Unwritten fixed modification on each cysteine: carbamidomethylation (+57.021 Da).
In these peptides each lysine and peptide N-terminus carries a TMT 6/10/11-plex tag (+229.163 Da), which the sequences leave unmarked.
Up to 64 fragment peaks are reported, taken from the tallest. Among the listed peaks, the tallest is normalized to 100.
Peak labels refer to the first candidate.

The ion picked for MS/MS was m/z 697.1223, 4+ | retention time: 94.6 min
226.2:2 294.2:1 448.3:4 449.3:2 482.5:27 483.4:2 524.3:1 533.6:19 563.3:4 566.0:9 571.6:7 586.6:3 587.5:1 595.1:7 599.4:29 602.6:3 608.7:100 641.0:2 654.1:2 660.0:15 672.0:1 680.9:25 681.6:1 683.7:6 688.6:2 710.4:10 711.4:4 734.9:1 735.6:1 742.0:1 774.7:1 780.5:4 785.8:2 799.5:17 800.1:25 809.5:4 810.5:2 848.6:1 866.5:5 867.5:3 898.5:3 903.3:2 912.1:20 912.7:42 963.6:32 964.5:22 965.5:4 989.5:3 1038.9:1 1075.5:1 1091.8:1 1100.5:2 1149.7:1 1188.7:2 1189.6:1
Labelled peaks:
- 448.3: y3
- 563.3: y4
- 710.4: y5
- 809.5: y6
- 866.5: y7
- 963.6: y8
- 482.5: y8^2
- 1188.7: y10
- 595.1: y10^2
- 799.5: b10^2
- 533.6: b10^3
- 566.0: b11^3
- 912.1: b12^2
- 608.7: b12^3
- 780.5: b17^3
- 449.3: y3 13C
- 711.4: y5 13C
- 810.5: y6 13C
- 867.5: y7 13C
- 964.5: y8 13C
- 1189.6: y10 13C
Match: KPCNRPSGLEPQPGVFDCLR
Confidence: 0.99
Close rivals: n/a
Modified residues: only the fixed ones
Elemental formula: C115[13C]8H199N33[15N]2O34S2
Theoretical neutral mass: 2784.4569 Da
Precursor error: +1.1 ppm
Explained intensity: 60%
From protein: Tyrosine-protein kinase ZAP-70 (ZAP70, P43403)
Residues: 100-119
Taxon: Homo sapiens
Order taken from the database: K1-E10, C18-R20

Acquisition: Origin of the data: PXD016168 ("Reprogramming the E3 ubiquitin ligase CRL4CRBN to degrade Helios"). Sample from Homo sapiens. Conditions of this sample: run type: fraction series; strain: Jurkat; material: cells; health: T-cell acute lymphoblastic leukemia cell line; time: 4 hours; tmt channels: vehicle (DMSO) x3, ALV1 1 µM, ALV2 1 µM; fraction: 20. Enzyme: trypsin. Measured on Orbitrap Fusion Lumos (CID). Fragment tolerance: 0.5 m/z.